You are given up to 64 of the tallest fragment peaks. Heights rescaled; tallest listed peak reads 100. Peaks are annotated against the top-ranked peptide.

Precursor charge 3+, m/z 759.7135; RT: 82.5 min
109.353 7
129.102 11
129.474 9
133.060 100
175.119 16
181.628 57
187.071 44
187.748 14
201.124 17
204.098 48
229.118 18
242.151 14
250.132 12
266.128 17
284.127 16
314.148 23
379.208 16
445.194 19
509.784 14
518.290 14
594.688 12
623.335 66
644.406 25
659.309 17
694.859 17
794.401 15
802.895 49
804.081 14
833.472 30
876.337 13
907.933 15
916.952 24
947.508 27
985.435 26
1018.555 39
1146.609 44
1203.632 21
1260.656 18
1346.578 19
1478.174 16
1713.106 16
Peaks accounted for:
| m/z | ion |
|---|---|
| 133.060 | y1 |
| 204.098 | y2 |
| 623.335 | b5 |
| 833.472 | b7 |
| 947.508 | b9 |
| 1018.555 | b10 |
| 509.784 | b10^2+ |
| 1146.609 | b11 |
| 1203.632 | b12 |
| 1260.656 | b13 |
| 694.859 | b14^2+ |
| 802.895 | b16^2+ |
| 916.952 | b18^2+ |
| 187.071 | y2-17 |
| 314.148 | y3-18 |
| 201.124 | int. DI-28 |
| 229.118 | int. DI |
| 242.151 | int. IQ |
| 379.208 | int. IHQ |
| 445.194 | int. TDID |
ID: IMIHQPLGGAQGGQTDIDIQAN
Estimated confidence: 0.99
Modified residues: none | Chemical formula: C96H157N29O33S | Calculated monoisotopic mass: 2276.1219 Da | Matched intensity: 64% | Bond coverage: 12 of 21 | Neutral mass: 2276.119 Da | Order taken from the database: I1-Q5, P6-L7, T15-D16, I17-D18, I19-Q20

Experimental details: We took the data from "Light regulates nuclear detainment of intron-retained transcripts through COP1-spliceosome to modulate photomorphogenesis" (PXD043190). Organism(s): Arabidopsis thaliana. Digested with trypsin. The fragmentation method was HCD, and the measurements were made on Orbitrap Fusion.